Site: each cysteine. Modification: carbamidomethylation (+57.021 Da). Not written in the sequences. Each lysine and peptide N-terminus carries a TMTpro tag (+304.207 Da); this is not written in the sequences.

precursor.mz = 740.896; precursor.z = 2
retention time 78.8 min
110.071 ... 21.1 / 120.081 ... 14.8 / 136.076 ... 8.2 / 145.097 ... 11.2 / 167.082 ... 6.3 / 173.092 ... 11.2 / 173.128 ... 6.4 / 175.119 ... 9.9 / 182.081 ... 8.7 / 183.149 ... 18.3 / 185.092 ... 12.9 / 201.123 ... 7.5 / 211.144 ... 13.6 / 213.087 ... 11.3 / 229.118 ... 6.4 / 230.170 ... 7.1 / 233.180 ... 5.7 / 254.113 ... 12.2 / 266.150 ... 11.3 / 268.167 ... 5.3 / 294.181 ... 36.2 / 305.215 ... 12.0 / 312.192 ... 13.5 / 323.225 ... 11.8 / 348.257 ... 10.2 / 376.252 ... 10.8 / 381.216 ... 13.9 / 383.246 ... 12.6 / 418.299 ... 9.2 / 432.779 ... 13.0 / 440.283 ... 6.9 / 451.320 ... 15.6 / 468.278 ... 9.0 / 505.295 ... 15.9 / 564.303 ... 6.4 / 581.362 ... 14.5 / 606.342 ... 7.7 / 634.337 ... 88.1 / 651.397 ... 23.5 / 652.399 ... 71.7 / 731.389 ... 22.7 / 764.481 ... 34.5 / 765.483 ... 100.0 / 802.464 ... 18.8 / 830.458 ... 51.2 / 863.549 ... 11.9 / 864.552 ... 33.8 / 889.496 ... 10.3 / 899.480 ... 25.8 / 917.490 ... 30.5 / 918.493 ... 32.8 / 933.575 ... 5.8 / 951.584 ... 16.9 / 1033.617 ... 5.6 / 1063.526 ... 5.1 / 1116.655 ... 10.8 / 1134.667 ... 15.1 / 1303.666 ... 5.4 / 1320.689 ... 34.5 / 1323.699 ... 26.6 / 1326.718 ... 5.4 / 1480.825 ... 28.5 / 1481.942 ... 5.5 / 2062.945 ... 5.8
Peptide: AEEPVSPLTAY 99%
Formula: C61[13C]7H106N12[15N]2O22
Theoretical neutral mass: 1479.7782 Da
Explained intensity: 37%
Backbone bonds with an ion: 7 of 10
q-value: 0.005
Protein match: Ankyrin-3 (Ank3, O70511)
Observed mass: 1479.777 Da
Cleavage: one end was not made by the enzyme
Stretches of unproven order: P7-A10
Identified fragments:
imm Y	136.076
y1	182.081
internal-PLT-H2O	294.181
cleaved tag	305.215
internal-PLT	312.192
a1	348.257
b1	376.252
internal-PVSP	381.216
b2	505.295
y5	564.303
a3	606.342
b3	634.337
b4	731.389
a5	802.464
b5	830.458
a6	889.496
b6-H2O	899.480
b6	917.490
b6 iso1	918.493

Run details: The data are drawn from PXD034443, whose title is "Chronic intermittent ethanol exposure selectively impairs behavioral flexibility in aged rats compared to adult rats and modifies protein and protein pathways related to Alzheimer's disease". Sampled organism(s): Rattus norvegicus. Sample conditions: material: hippocampus; time: aged (70 weeks old at start); tmt mix: ethanol gavage and water gavage rats; fraction: 13. Cleaved with trypsin. The mass spectrometer was Q Exactive HF.